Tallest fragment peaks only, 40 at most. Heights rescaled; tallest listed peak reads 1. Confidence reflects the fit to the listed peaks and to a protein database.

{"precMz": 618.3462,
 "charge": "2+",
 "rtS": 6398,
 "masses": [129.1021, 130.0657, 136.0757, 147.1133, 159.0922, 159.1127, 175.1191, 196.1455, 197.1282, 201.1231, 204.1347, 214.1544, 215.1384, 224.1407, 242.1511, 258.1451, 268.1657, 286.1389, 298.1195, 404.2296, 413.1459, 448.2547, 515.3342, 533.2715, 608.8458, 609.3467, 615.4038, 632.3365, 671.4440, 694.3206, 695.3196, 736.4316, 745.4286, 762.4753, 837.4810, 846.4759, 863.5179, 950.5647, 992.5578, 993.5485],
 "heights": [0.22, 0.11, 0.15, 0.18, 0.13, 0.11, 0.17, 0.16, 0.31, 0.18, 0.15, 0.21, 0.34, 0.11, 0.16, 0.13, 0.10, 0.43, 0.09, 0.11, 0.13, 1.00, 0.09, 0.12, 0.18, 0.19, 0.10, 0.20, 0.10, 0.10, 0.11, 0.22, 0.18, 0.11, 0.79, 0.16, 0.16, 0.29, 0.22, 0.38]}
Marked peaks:
mz,ion
147.1133,y1
404.2296,y3
533.2715,y4
632.3365,y5
745.4286,y6
846.4759,y7
993.5485,y8
242.1511,b2
129.1021,y1-H2O
201.1231,y2-NH3
224.1407,b2-H2O
214.1544,a2
608.8458,p-H2O 2+
159.0922,imm(W)
609.3467,p-H2O 2+ isotope
First choice: QLFTLVEWAK via the M+1 peak 0.90
PTMs: none
Formula: C60H91N13O15
Monoisotopic mass: 1233.6758 Da
Explained intensity: 32%
Backbone bonds with an ion: 7 of 9
Precursor neutral mass: 1234.678 Da (M+1 peak)
Stretches of unproven order: Q1-L2, W8-A9

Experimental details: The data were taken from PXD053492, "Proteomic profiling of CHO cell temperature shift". Species sampled: Cricetulus griseus. Conditions of this sample: strain: CHO-K1 (monoclonal antibody producing); material: cells; medium: SFM-II; treatment: 37 °C (no shift). The proteins had been digested by trypsin. MS2 spectra: HCD, acquired on Orbitrap Eclipse.